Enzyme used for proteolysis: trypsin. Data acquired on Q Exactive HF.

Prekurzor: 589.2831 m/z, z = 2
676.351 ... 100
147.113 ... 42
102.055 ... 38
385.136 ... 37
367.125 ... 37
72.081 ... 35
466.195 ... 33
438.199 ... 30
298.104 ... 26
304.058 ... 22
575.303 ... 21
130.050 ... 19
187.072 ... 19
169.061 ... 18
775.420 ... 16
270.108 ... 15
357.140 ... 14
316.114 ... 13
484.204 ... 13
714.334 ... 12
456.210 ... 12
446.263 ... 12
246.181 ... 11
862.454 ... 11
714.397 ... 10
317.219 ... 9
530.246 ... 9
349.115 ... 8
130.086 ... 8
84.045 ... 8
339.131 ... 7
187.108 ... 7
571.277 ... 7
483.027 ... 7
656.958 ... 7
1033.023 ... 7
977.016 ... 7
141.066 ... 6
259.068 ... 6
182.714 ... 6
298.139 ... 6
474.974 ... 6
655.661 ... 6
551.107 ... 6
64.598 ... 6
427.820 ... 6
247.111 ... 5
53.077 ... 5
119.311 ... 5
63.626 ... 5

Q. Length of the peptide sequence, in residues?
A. 11 residues long.

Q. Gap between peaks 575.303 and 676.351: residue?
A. The peaks are 101.048 apart, matching threonine (T) with residue mass 101.048.

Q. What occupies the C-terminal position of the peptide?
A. It is lysine (K).

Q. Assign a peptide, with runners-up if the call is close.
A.
* EGESVTEEAVK | 99%

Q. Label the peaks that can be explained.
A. [(72.08, "immonium V"), (84.05, "immonium E-H2O"), (102.06, "a1"), (130.09, "y1-NH3"), (147.11, "y1"), (169.06, "b2-H2O"), (187.07, "b2"), (187.11, "internal SV"), (246.18, "y2"), (298.10, "b3-H2O"), (316.11, "b3"), (317.22, "y3"), (385.14, "b4-H2O"), (446.26, "y4"), (484.20, "b5-H2O"), (575.30, "y5"), (676.35, "y6"), (775.42, "y7"), (862.45, "y8")]

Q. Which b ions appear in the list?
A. b2 and b3.

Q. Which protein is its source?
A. Probable enoyl-CoA hydratase, mitochondrial (CNAG_04531, J9VZQ9), residues 207 to 217.

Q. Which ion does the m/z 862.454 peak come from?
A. m/z 862.454 is labelled y8, which refers to the last 8 residues (SVTEEAVK), charge 1+.

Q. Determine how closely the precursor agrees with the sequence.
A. The theoretical m/z is 589.2828, which gives an error of +0.5 ppm.